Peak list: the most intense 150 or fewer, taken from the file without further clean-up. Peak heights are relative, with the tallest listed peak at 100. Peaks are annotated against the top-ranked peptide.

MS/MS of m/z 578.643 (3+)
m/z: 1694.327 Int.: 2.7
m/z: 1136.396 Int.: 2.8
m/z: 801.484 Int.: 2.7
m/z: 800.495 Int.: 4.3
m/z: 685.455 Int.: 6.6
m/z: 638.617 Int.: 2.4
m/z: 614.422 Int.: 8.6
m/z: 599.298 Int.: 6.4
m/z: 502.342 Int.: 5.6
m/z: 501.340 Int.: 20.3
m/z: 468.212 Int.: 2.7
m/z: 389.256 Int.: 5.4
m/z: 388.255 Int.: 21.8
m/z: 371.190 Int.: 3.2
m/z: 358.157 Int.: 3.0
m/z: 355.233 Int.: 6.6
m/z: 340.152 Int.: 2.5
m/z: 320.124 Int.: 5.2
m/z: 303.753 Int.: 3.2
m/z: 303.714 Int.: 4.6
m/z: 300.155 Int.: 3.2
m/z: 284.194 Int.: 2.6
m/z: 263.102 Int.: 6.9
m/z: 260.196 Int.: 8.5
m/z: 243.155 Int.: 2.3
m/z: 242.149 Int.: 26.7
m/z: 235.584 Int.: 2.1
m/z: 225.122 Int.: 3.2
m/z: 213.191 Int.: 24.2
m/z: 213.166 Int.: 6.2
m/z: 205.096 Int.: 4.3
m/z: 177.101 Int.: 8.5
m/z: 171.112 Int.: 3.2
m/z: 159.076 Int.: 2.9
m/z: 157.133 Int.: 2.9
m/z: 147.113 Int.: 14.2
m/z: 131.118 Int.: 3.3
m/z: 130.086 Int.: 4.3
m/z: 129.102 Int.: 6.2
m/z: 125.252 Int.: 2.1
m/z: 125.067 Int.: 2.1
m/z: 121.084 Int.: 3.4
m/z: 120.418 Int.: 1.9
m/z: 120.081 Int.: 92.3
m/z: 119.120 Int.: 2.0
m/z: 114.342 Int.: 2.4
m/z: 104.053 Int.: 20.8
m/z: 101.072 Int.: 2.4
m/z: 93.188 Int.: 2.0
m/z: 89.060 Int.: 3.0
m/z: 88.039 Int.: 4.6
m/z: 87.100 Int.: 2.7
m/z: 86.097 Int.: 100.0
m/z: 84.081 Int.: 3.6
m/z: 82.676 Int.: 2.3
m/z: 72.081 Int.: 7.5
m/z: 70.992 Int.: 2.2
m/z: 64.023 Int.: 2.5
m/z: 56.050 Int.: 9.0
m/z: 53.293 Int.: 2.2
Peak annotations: 84.081 -> K-NH3 immonium | 86.097 -> L/I immonium | 87.100 -> L/I immonium isotope | 88.039 -> D immonium | 101.072 -> Q immonium | 104.053 -> M immonium | 120.081 -> F immonium | 121.084 -> F immonium isotope | 129.102 -> y1-H2O | 130.086 -> y1-NH3 | 147.113 -> y1 | 171.112 -> int(LG) | 177.101 -> int(GF-CO) | 205.096 -> int(GF) | 225.122 -> b2-NH3 | 242.149 -> b2 | 243.155 -> b2 isotope | 260.196 -> y2 | 263.102 -> int(FD) | 284.194 -> int(LLG) | 300.155 -> int(DAL) | 320.124 -> int(GFD) | 340.152 -> int(IED-H2O) | 355.233 -> b3 | 358.157 -> int(IED) | 371.190 -> int(QIE) | 388.255 -> y4 | 389.256 -> y4 isotope | 501.340 -> y5 | 502.342 -> y5 isotope | 599.298 -> b5 | 614.422 -> y6 | 685.455 -> y7 | 800.495 -> y8
Likeliest peptide: IQIEDMGFDALLGALK (99%)
Chemical formula: C78H128N18O24S
Explained intensity: 80%
Bonds covered: 10 of 15
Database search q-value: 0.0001
Precursor neutral mass: 1732.907 Da
Order taken from the database: I1-Q2, E4-D5, M6-F8, G13-A14

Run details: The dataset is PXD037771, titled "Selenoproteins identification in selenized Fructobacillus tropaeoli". The sample under study is from Fructobacillus tropaeoli. Sample details: strain: CRL 2034; material: cell-free extract; medium: MRSf; time: 24 h growth; extract: size-exclusion chromatography selenium peak fraction, trypsin digest. The sample was digested using trypsin. The fragmentation method was HCD, and the measurements were made on Q Exactive HF.